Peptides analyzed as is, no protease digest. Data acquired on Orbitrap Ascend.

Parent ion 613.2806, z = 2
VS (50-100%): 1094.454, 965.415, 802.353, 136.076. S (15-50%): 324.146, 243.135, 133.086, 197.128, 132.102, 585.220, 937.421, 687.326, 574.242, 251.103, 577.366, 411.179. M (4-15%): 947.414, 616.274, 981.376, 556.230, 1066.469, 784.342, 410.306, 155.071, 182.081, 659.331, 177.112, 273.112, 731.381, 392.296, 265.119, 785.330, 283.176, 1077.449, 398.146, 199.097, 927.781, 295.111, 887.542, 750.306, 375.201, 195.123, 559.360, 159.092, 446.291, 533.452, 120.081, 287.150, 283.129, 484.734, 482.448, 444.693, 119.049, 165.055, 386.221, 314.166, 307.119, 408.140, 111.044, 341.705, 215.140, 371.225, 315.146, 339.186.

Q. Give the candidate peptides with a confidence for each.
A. WHSYIDYEI
Reliability: 0.99
Other possibilities: -

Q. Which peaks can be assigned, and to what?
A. 1094.45 (b8); 965.42 (b7); 802.35 (b6); 136.08 (immonium Y); 324.15 (b2); 243.14 (y2-H2O); 132.10 (y1); 937.42 (a7); 687.33 (b5); 574.24 (b4); 251.10 (int. SY); 411.18 (b3); 947.41 (b7-H2O); 556.23 (b4-H2O); 1066.47 (a8); 784.34 (b6-H2O); 659.33 (a5); 159.09 (immonium W); 408.14 (int. DYE)

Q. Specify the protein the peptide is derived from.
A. Sorting nexin-10 (SNX10, Q9Y5X0), residues 26 to 34.

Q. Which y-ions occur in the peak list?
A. y1.

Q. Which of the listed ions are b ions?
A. b2, b3, b4, b5, b6, b7 and b8.

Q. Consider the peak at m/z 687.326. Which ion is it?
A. m/z 687.326 is b5: the first 5 residues (WHSYI), charge 1+.